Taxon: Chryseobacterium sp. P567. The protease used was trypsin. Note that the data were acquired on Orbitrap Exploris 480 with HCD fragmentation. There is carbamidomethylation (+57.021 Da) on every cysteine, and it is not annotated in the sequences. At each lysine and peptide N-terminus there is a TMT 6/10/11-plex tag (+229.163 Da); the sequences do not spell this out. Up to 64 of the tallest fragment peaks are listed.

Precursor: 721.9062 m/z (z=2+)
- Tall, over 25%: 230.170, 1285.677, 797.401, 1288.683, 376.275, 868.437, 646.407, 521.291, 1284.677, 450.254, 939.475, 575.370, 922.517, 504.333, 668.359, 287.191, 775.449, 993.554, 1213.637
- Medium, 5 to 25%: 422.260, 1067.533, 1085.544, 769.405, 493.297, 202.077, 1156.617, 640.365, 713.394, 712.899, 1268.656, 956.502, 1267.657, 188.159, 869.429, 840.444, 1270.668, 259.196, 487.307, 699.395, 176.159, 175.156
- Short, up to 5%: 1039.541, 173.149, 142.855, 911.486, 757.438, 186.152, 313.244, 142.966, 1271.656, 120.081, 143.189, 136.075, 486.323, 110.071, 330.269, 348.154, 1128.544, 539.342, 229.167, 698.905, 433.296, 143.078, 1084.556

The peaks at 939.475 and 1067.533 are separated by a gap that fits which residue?
They sit 128.058 apart, and that matches glutamine (Q) (residue mass 128.059).

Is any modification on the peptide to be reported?
No, there is none to report.

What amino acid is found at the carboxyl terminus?
K, lysine.

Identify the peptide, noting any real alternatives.
GYAFEAAQK - 99%

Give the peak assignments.
376.275 = y1+, 504.333 = y2+, 575.370 = y3+, 646.407 = y4+, 775.449 = y5+, 922.517 = y6+, 993.554 = y7+, 1156.617 = y8+, 287.191 = b1+, 450.254 = b2+, 521.291 = b3+, 668.359 = b4+, 797.401 = b5+, 868.437 = b6+, 939.475 = b7+, 1067.533 = b8+, 486.323 = y2-H2O+, 487.307 = y2-NH3+, 757.438 = y5-H2O+, 259.196 = a1+, 422.260 = a2+, 493.297 = a3+, 640.365 = a4+, 769.405 = a5+, 840.444 = a6+, 911.486 = a7+, 1039.541 = a8+, 712.899 = prec-H2O++, 713.394 = prec-NH3++, 348.154 = AFE internal, 120.081 = immonium F, 136.075 = immonium Y, 230.170 = cleaved tag

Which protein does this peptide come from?
N-acetyltransferase (EU348_18915, A0A411DS09, Chryseobacterium indologenes), residues 114 to 122.

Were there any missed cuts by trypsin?
No, none.

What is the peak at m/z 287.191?
Peak at m/z 287.191, assigned b1+: the first residue (G), charge 1+.